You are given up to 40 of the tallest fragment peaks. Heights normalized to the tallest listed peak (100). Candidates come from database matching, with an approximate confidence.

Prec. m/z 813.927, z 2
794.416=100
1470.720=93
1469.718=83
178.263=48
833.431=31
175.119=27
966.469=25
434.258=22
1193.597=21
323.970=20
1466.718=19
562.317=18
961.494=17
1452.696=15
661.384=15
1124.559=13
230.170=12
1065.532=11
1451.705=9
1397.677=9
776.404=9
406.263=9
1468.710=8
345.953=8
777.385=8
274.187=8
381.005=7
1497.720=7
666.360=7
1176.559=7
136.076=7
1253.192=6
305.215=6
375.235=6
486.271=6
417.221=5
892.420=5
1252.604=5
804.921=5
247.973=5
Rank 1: (+304.21)-EQVGDQYQTVR - confident
Molecular formula: C63[13C]7H112N18[15N]2O24
Calculated mass: 1625.8334 Da
Backbone bonds with an ion: 9 of 10
Protein: Laminin subunit beta-2 (Lamb2, Q61292)
Residues: 1705-1715
Observed mass: 1625.839 Da
Order taken from the database: G4-D5
Peaks accounted for: {"Imm-Y": 136.08, "y1": 175.12, "y2": 274.19, "whole tag": 305.22, "y3": 375.24, "a1": 406.26, "b1": 434.26, "y4-NH3": 486.27, "b2": 562.32, "b3": 661.38, "y5": 666.36, "y6-H2O": 776.40, "y6-NH3": 777.39, "y6": 794.42, "prec-H2O++": 804.92, "b5": 833.43, "y7-NH3": 892.42, "b6": 961.49, "y8": 966.47, "y9": 1065.53, "b7": 1124.56, "y10-NH3": 1176.56, "y10": 1193.60, "b8": 1252.60}

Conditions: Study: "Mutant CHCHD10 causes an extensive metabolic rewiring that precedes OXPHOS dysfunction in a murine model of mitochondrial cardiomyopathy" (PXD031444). The sample material stems from Mus musculus. Sample details: material: heart. Enzymatic digestion was performed using trypsin. Mass spectrometer Orbitrap Fusion Lumos, fragmentation HCD.